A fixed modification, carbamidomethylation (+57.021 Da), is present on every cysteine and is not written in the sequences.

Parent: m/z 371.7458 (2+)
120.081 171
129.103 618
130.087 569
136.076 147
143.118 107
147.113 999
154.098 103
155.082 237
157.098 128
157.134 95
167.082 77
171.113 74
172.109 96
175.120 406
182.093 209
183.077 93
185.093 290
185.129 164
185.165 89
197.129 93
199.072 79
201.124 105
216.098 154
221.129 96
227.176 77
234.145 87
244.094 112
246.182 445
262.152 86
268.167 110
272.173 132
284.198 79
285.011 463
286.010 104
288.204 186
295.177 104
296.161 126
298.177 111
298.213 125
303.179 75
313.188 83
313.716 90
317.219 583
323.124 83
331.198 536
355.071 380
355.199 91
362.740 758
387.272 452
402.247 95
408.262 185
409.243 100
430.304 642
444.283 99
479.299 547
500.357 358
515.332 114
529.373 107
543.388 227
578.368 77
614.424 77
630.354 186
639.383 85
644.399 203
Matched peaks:
- y(1) +K, 147.11
- y(2) +V, 246.18
- y(3) +A, 317.22
- y(4) +L, 430.30
- y(5) +I, 543.39
- y(6) +A, 614.42
- b(3) +QAI, 313.19
- y(1)-H2O, 129.10
- y(1)-NH3, 130.09
- b(2)-H2O, 182.09
- b(2)-NH3, 183.08
- b(3)-H2O, 295.18
- b(3)-NH3, 296.16
- b(4)-H2O, 408.26
- b(4)-NH3, 409.24
- b(5)-H2O, 479.30
- b(6)-H2O, 578.37
- a(2), 172.11
- prec-H2O++, 362.74
- internal-AV-CO, 143.12
- internal-AI-CO, 157.13
- internal-AV, 171.11
- internal-AI, 185.13
- internal-IL, 227.18
- internal-LAV, 284.20
- internal-AIL, 298.21
Candidate sequences:
1. QAILAVK, fairly high
2. QALLAVK, very low
Calculated mass: 741.4749 Da | Precursor mass error: +2.9 ppm | Measured neutral mass: 741.477 Da

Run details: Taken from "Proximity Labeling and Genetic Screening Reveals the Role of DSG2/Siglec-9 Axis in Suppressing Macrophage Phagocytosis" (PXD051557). The biological source of the sample is Homo sapiens. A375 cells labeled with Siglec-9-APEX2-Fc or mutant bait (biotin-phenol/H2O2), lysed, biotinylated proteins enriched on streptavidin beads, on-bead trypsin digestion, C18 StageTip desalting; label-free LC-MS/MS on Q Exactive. Sample details: strain: A375 melanoma cell line; material: cells; extract: streptavidin enrichment of biotinylated proteins. Peptides were produced with trypsin as the protease. The fragmentation method was HCD, and the measurements were made on Q Exactive.